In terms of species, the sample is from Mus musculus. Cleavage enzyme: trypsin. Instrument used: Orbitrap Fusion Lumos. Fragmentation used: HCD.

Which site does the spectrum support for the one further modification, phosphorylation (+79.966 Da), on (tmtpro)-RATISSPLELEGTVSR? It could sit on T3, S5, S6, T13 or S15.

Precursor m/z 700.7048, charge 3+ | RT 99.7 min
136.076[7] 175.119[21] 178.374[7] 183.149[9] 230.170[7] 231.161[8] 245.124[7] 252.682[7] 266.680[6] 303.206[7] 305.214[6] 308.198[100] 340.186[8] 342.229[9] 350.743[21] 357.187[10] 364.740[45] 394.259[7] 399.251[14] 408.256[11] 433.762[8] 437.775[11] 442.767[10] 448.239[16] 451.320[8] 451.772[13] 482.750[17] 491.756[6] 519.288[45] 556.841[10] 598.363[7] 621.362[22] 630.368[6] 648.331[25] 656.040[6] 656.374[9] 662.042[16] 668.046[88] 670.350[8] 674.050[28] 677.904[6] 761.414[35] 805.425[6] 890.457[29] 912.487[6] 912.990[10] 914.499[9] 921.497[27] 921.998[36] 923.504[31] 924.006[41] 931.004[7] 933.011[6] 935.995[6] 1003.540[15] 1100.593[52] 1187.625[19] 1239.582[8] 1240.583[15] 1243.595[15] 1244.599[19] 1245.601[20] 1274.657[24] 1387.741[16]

The modification sits at T3, so the peptide is (tmtpro)-RAT(ph)ISSPLELEGTVSR. T3, not S5, is consistent with b3^2+ at 357.187, y12 at 1274.657 and y13 at 1387.741. The ions y11 at 1187.625, y12 at 1274.657 and y13 at 1387.741 fit T3 and not S6. Compatible with y5 at 519.288, y7 at 761.414 and y10 at 1100.593: T3. Not compatible: T13.

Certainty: almost certain
Interpreted peaks: 175.12 -> y1; 231.16 -> b1^2+; 245.12 -> y2-17; 266.68 -> b2^2+; 305.21 -> intact tag; 308.20 -> b3-98^2+; 340.19 -> int(PLE); 357.19 -> b3^2+; 364.74 -> b4-98^2+; 408.26 -> b5-98^2+; 448.24 -> b5-18^2+; 451.77 -> b6-98^2+; 491.76 -> b6-18^2+; 519.29 -> y5; 556.84 -> b8-98^2+; 621.36 -> b9-98^2+; 648.33 -> y6; 668.05 -> p-98^3+; 670.35 -> b9^2+; 677.90 -> b10-98^2+; 761.41 -> y7; 890.46 -> y8; 1003.54 -> y9; 1100.59 -> y10; 1187.63 -> y11; 1274.66 -> y12; 1387.74 -> y13